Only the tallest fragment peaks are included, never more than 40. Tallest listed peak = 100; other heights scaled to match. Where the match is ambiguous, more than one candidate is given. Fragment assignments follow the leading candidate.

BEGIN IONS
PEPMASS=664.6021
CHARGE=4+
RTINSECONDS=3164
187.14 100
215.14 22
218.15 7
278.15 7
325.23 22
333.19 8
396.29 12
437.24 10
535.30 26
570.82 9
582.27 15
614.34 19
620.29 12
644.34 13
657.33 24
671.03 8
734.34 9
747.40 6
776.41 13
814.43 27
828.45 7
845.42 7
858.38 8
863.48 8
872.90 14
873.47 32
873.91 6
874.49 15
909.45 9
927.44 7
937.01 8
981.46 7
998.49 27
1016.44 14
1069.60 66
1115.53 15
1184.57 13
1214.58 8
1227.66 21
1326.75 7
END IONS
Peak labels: 187.14 -> a2, 215.14 -> b2, 218.15 -> y2, 437.24 -> y8^2+, 535.30 -> y10^2+, 570.82 -> y11^2+, 614.34 -> y12^2+, 814.43 -> y25^3+, 863.48 -> y18^2+, 873.47 -> y8, 937.01 -> y19^2+, 1069.60 -> y10, 1227.66 -> y12, 1326.75 -> y13
Proposed sequence: TLDSASAHFAASAVVSAPVPSRSEVAK
Chance of being right: 90%
Alternatives: none found
Formula: C115H187N33O39
Calculated monoisotopic mass: 2654.3664 Da
Protein's organism: Homo sapiens
Stretches of unproven order: T1-L2, D3-H8, A10-V14, P18-V19, P20-V25, A26-K27

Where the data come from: The sample under study is from Homo sapiens. Sample details: strain: U2OS; treatment: untreated; time: 0 h; extract: His10-SUMO-2 conjugate purification (denaturing). Protein cleavage by trypsin. The fragments were produced by HCD.